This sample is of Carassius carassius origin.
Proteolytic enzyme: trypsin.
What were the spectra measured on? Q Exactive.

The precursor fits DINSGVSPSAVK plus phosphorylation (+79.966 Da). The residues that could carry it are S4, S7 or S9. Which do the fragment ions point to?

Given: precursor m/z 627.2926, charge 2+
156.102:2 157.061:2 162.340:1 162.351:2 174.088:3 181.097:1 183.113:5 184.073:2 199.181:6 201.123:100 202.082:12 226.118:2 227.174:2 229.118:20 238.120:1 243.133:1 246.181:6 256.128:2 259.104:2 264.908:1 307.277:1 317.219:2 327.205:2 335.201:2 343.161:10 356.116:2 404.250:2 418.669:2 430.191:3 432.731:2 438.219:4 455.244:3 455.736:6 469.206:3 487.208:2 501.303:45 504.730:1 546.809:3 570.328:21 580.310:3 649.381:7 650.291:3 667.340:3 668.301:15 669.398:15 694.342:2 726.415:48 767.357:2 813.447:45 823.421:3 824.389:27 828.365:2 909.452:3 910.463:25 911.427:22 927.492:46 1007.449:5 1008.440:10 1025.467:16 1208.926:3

Localized to S7: DINSGVS[+79.9663]PSAVK. The signal assigned to y4 at 404.250 and y5 at 501.303 is compatible with S7 and not with S9. The ions b4 at 430.191, y6 at 668.301 and y8 at 824.389 fit S7 and not S4.

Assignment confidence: 99%
Assignments: [(174.088, "internal NS-CO"), (184.073, "internal NS-H2O"), (201.123, "a2"), (202.082, "internal NS"), (229.118, "b2"), (238.120, "internal PSA-H2O"), (246.181, "y2"), (256.128, "internal PSA"), (259.104, "internal NSG"), (317.219, "y3"), (335.201, "y7-H3PO4^2"), (343.161, "b3"), (404.250, "y4"), (430.191, "b4"), (469.206, "b5-H2O"), (501.303, "y5"), (570.328, "y6-H3PO4"), (650.291, "y6-H2O"), (668.301, "y6"), (669.398, "y7-H3PO4"), (726.415, "y8-H3PO4"), (813.447, "y9-H3PO4"), (824.389, "y8"), (911.427, "y9"), (927.492, "y10-H3PO4"), (1007.449, "y10-H2O"), (1008.440, "y10-NH3"), (1025.467, "y10")]